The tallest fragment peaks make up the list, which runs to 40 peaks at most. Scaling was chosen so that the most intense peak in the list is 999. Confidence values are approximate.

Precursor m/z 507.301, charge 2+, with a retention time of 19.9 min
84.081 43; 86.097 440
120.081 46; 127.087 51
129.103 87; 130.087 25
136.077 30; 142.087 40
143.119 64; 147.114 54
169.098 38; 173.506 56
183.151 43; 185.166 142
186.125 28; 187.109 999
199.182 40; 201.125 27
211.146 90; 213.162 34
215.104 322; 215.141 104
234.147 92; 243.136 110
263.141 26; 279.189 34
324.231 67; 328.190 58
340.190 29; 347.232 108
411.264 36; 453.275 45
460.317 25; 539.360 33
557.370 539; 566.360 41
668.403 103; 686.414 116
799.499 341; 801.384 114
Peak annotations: y1 +K 147.114, y2 +S 234.147, y3 +L 347.232, y4 +L 460.317, y5 +P 557.370, y5 2+ 279.189, y6 +E 686.414, y7 +L 799.499, b2 +DV 215.104, b3 +L 328.190, y1-H2O 129.103, y1-NH3 130.087, y5-H2O 539.360, y6-H2O 668.403, a2 187.109, int. PL-CO 183.151, int. VL-CO 185.166, int. LS 201.125, int. PL 211.146, int. VL 213.162, int. LE-CO 215.141, int. LE 243.136, int. PLL 324.231, int. LEP 340.190, int. PLLS 411.264, int. LEPL 453.275, imm(K-NH3) 84.081, imm(L/I) 86.097
Match: DVLEPLLSK
Match confidence: 0.99
Runners-up: none close
Modifications: none | Monoisotopic mass: 1012.5805 Da | Matched intensity: 88% | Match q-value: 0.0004 | From protein: Aminomethyltransferase, mitochondrial (GCV1, P48015) | Organism: Saccharomyces cerevisiae

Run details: Biological source: Saccharomyces cerevisiae. The sample: method: nano C18 LC, Orbitrap Fusion DDA, label-free. Protease for the digest: trypsin. MS2 fragmentation method: HCD.